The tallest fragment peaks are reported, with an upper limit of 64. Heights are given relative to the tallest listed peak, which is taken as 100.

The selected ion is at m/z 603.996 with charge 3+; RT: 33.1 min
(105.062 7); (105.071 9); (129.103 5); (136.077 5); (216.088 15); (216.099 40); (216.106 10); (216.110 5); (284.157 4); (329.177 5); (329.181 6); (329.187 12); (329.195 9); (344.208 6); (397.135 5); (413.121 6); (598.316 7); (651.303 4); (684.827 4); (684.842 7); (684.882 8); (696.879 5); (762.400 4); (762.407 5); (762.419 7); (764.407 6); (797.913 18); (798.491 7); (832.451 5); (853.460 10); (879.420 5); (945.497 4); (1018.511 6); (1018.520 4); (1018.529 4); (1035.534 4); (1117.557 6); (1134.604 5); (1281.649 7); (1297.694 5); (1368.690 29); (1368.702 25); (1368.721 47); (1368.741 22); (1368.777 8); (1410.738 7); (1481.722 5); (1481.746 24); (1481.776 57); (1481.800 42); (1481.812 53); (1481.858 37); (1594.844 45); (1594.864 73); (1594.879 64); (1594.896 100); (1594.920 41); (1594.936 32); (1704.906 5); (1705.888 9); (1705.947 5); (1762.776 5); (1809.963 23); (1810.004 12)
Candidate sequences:
#1 SQLLSFVRDLNQYRA | high, 99%
Protein match: Transferrin receptor protein 1 (TFRC, P02786) | Position in protein: 616-630 | Neutral mass: 1808.966 Da
Fragment assignments: 651.303 = y5; 764.407 = y6; 879.420 = y7; 1035.534 = y8; 1134.604 = y9; 1281.649 = y10; 1368.702 = y11; 684.842 = y11²⁺; 1481.776 = y12; 1594.864 = y13; 797.913 = y13²⁺; 216.099 = b2; 329.181 = b3; 1018.511 = y8-NH3; 1117.557 = y9-NH3; 1704.906 = y14-H2O; 1705.888 = y14-NH3; 853.460 = y14-NH3²⁺; 598.316 = precursor-NH3³⁺; 1809.963 = precursor; 136.077 = imm. Y

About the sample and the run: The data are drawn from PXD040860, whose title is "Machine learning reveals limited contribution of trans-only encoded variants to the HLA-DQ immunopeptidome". The analysed material came from Homo sapiens. The sample: run type: fraction series; strain: IHW09063; material: HLA-homozygous B lymphoblastoid cells; medium: RPMI with 15% fetal bovine serum and sodium pyruvate; extract: HLA-DQ-bound peptides (SPVL3 antibody affinity eluate); fraction: RP-HPLC fraction 25. No protease was added before measurement. The instrument was TripleTOF 5600.